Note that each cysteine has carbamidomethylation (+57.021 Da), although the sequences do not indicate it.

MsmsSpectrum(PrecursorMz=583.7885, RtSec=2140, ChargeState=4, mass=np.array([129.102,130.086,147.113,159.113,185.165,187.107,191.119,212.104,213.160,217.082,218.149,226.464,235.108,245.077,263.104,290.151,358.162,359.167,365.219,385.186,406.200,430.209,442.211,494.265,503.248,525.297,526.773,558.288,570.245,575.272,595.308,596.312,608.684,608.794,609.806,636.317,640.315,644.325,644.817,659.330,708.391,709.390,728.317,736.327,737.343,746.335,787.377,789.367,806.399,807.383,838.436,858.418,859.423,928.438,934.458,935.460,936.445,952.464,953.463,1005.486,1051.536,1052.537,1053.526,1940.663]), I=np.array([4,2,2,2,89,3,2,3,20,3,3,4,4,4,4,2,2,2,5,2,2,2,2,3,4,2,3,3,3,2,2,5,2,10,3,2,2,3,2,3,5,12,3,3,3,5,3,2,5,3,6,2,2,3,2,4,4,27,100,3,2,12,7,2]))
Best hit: KEGDTGGTISVAPNFAFDHAAAR
Assignment confidence: very likely, 90%
Lower-ranked matches: -
PTMs: none | Chemical formula: C101H154N30O34 | Theoretical neutral mass: 2331.1244 Da | Mass error: +0.2 ppm | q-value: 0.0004 | Precursor neutral mass: 2331.125 Da
Explained peaks: 525.297 is y5, 640.315 is y6, 787.377 is y7, 858.418 is y8, 1005.486 is y9, 503.248 is y9++, 608.794 is y11++, 406.200 is y11+++, 644.325 is y12++, 746.335 is b8, 859.423 is b9, 430.209 is b9++, 385.186 is y7-H2O++, 570.245 is b6-H2O, 728.317 is b8-H2O, 928.438 is b10-H2O

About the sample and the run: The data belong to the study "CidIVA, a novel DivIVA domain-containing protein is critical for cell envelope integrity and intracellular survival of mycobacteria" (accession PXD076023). The study examines the function of DivIVA-domain proteins of Mycobacterium smegmatis, here the interaction partners of Msm5083 in lipid biogenesis. Anti-FLAG immunoprecipitates from a strain expressing 3XFLAG-tagged Msm5083 and from a control strain carrying the empty 3XFLAG vector, both grown 12 h, were compared in four biological replicates each. Experimental condition: organism: Mycobacterium smegmatis; material: cell lysate immunoprecipitate; treatment: anti-FLAG pull-down; time: 12 h growth. The protein sample was treated with trypsin for digestion. Instrument used: orbitrap. Fragmentation used: HCD.